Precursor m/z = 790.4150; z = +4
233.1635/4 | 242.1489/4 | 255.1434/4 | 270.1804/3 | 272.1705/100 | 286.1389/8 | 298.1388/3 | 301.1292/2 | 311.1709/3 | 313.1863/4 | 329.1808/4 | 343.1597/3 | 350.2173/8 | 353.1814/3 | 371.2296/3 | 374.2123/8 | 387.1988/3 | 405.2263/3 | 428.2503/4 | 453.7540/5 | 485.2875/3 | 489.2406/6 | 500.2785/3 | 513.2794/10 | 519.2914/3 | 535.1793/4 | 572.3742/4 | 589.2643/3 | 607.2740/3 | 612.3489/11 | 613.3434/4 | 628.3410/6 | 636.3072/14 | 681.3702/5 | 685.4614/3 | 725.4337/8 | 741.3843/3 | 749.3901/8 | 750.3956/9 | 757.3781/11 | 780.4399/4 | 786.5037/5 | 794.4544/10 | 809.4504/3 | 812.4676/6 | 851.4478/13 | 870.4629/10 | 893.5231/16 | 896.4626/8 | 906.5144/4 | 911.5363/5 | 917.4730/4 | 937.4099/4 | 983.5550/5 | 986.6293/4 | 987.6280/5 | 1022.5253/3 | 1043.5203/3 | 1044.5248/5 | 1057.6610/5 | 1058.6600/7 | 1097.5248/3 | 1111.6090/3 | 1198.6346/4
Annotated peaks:
y2 +PR: 272.1705
y3 +D: 387.1988
y4 +L: 500.2785
y5 +Q: 628.3410
y6 +E: 757.3781
y7 +L: 870.4629
y8 +L: 983.5550
y9 +Q: 1111.6090
y10 +S: 1198.6346
b3 +LVH: 350.2173
b4 +Y: 513.2794
b5 +V: 612.3489
b6 +L: 725.4337
b7 +S: 812.4676
b8 +V: 911.5363
y2-17: 255.1434
b7-18: 794.4544
b8-18: 893.5231
b14-18^2: 750.3956
b16-18^2: 851.4478
a4: 485.2875
internal QL: 242.1489
internal HY: 301.1292
internal QLS-18: 311.1709
internal AQL: 313.1863
internal QLS: 329.1808
internal PTGS: 343.1597
internal PTGSYT: 607.2740
Top candidate: LVHYVLSVPTGSYTMAQLSQLLEQLDPR (confident)
Modified residues: none | Molecular formula: C142H228N36O43S | Error: -5.5 ppm | Explained intensity: 62% | Bonds covered: 15 of 27 | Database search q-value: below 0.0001 | Protein match: Uncharacterized protein (NITMOv2_0253, A0A0K2G7V1) | Position in protein: 57-84 | Species: Nitrospira moscoviensis | Residues the ladder does not order: L1-H3, P9-L18, P27-R28

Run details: The sample was prepared from Nitrospira moscoviensis. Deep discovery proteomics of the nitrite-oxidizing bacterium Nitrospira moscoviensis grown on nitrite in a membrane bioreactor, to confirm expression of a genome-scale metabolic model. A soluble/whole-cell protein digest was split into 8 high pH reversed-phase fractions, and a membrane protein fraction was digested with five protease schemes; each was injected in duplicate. The sample: run type: fraction series; strain: M-1; genome: NZ_CP011801.1; material: cells; medium: NOB mineral salts medium with nitrite; setting: membrane bioreactor, steady state; extract: soluble protein fraction, high pH reversed-phase fractionated; fraction: high pH fraction 8. Digestion of the proteins employed trypsin. The peptides were measured on Q Exactive.